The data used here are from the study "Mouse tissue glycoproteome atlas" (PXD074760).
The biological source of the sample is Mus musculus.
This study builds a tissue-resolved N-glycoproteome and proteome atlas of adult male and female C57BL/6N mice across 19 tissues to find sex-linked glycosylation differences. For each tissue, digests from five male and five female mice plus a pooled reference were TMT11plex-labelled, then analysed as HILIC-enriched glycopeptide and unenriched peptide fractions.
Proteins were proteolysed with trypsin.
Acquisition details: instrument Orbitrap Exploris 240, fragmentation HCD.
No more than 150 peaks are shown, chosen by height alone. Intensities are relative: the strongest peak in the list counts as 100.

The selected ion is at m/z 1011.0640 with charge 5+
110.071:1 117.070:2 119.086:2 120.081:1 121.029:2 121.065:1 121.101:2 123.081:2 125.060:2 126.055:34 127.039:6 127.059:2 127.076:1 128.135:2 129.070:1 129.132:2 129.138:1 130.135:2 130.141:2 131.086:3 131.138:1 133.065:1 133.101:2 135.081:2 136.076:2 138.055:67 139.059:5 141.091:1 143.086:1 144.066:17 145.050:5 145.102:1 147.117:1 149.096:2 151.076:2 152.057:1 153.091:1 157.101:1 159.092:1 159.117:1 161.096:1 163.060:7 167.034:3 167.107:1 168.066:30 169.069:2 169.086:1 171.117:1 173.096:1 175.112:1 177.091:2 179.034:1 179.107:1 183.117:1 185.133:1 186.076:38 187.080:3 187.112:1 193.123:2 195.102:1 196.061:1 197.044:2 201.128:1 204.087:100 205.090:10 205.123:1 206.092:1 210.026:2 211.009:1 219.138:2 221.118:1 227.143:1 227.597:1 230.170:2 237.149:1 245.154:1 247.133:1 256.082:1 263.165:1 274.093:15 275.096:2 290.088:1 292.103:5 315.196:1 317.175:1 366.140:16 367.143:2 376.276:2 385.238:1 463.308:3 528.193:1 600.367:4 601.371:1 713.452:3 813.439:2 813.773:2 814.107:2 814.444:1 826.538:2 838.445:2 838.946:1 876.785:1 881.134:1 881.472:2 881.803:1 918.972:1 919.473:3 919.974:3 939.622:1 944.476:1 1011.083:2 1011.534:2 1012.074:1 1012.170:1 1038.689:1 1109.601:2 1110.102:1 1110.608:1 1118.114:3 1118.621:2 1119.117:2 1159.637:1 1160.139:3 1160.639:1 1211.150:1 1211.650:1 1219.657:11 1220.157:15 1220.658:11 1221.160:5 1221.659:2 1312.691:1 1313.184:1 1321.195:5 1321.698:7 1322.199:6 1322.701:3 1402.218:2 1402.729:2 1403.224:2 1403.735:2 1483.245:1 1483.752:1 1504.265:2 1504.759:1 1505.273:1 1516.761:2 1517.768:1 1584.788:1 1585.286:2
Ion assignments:
m/z 376.276: y1
m/z 463.308: y2
m/z 600.367: y3
m/z 713.452: y4
m/z 826.538: y5
m/z 1038.689: y7
m/z 138.055: HexNAc fragment oxonium
m/z 144.066: HexNAc fragment oxonium
m/z 168.066: HexNAc-2H2O oxonium
m/z 186.076: HexNAc-H2O oxonium
m/z 204.087: HexNAc oxonium
m/z 274.093: NeuAc-H2O oxonium
m/z 292.103: NeuAc oxonium
m/z 366.140: HexHexNAc oxonium
m/z 528.193: Hex2HexNAc oxonium
m/z 813.439: Y1+++
m/z 1118.114: Y0++
m/z 1219.657: Y1++
m/z 1321.195: Y2++
m/z 1402.218: Y3++
m/z 1483.245: Y4++
m/z 110.071: imm(H)
m/z 120.081: imm(F)
m/z 230.170: intact tag
m/z 128.135: reporter ion
m/z 129.132: reporter ion
m/z 129.138: reporter ion
m/z 130.135: reporter ion
m/z 130.141: reporter ion
m/z 131.138: reporter ion
m/z 139.059: HexNAc fragment oxonium isotope
m/z 169.069: HexNAc-2H2O oxonium isotope
m/z 187.080: HexNAc-H2O oxonium isotope
m/z 205.090: HexNAc oxonium isotope
m/z 206.092: HexNAc oxonium 2nd isotope
m/z 275.096: NeuAc-H2O oxonium isotope
m/z 367.143: HexHexNAc oxonium isotope
m/z 601.371: y3 isotope
m/z 813.773: Y1+++ isotope
m/z 814.107: Y1+++ 2nd isotope
m/z 814.444: Y1+++ 3rd isotope
m/z 1118.621: Y0++ isotope
m/z 1119.117: Y0++ 2nd isotope
m/z 1220.157: Y1++ isotope
m/z 1220.658: Y1++ 2nd isotope
m/z 1221.160: Y1++ 3rd isotope
m/z 1321.698: Y2++ isotope
m/z 1322.199: Y2++ 2nd isotope
m/z 1322.701: Y2++ 3rd isotope
m/z 1402.729: Y3++ isotope
m/z 1403.224: Y3++ 2nd isotope
m/z 1403.735: Y3++ 3rd isotope
m/z 1483.752: Y4++ isotope
Top hit: (+229.16)-FTC(+57.02)NQTTDVIIIHSK(+229.16) carrying about 2815 Da of N-glycan of unsettled composition, taking the precursor as the M+1 isotope peak
Match confidence: very likely
Neutral mass: 5050.284 Da